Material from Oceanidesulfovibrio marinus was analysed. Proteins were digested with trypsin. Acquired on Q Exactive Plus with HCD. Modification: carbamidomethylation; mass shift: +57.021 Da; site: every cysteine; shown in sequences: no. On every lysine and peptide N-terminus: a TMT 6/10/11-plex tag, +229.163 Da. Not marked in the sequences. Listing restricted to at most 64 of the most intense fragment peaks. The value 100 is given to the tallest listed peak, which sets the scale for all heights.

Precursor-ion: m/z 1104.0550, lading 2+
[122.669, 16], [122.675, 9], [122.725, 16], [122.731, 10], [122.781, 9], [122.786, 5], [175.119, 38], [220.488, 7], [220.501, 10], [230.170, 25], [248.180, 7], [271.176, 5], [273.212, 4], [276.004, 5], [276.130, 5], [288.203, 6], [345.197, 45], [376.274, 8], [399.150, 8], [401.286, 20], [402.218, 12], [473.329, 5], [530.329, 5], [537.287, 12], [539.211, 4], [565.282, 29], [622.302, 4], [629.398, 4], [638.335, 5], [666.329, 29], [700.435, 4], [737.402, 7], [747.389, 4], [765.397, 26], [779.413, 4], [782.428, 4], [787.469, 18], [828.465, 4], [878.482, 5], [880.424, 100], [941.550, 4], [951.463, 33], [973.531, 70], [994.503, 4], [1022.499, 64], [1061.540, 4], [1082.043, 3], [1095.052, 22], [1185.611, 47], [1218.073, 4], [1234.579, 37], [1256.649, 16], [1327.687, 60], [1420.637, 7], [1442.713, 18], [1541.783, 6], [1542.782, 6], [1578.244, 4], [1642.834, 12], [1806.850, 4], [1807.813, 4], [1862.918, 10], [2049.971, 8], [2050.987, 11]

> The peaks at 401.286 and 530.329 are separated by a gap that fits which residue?
Subtraction gives 129.043, which matches the residue mass of glutamate (E) (129.043).

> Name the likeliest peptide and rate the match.
DGYTVDAAPDGESAVELLR (high)

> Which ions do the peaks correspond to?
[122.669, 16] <unknown>, [122.675, 9] <unknown>, [122.725, 16] <unknown>, [122.731, 10] <unknown>, [122.781, 9] <unknown>, [122.786, 5] <unknown>, [175.119, 38] <y1>, [220.488, 7] <unknown>, [220.501, 10] <unknown>, [230.170, 25] <tag ion>, [248.180, 7] <unknown>, [271.176, 5] <y2-NH3>, [273.212, 4] <unknown>, [276.004, 5] <unknown>, [276.130, 5] <unknown>, [288.203, 6] <y2>, [345.197, 45] <b1>, [376.274, 8] <unknown>, [399.150, 8] <internal-PDGE>, [401.286, 20] <y3>, [402.218, 12] <b2>, [473.329, 5] <unknown>, [530.329, 5] <y4>, [537.287, 12] <a3>, [539.211, 4] <unknown>, [565.282, 29] <b3>, [622.302, 4] <unknown>, [629.398, 4] <y5>, [638.335, 5] <a4>, [666.329, 29] <b4>, [700.435, 4] <y6>, [737.402, 7] <a5>, [747.389, 4] <b5-H2O>, [765.397, 26] <b5>, [779.413, 4] <unknown>, [782.428, 4] <unknown>, [787.469, 18] <y7>, [828.465, 4] <unknown>, [878.482, 5] <unknown>, [880.424, 100] <b6>, [941.550, 4] <unknown>, [951.463, 33] <b7>, [973.531, 70] <y9>, [994.503, 4] <a8>, [1022.499, 64] <b8>, [1061.540, 4] <unknown>, [1082.043, 3] <unknown>, [1095.052, 22] <parent-H2O^2+>, [1185.611, 47] <y11>, [1218.073, 4] <unknown>, [1234.579, 37] <b10>, [1256.649, 16] <y12>, [1327.687, 60] <y13>, [1420.637, 7] <b12>, [1442.713, 18] <y14>, [1541.783, 6] <y15>, [1542.782, 6] <y15 13C>, [1578.244, 4] <unknown>, [1642.834, 12] <y16>, [1806.850, 4] <unknown>, [1807.813, 4] <unknown>, [1862.918, 10] <y18>, [2049.971, 8] <unknown>, [2050.987, 11] <unknown>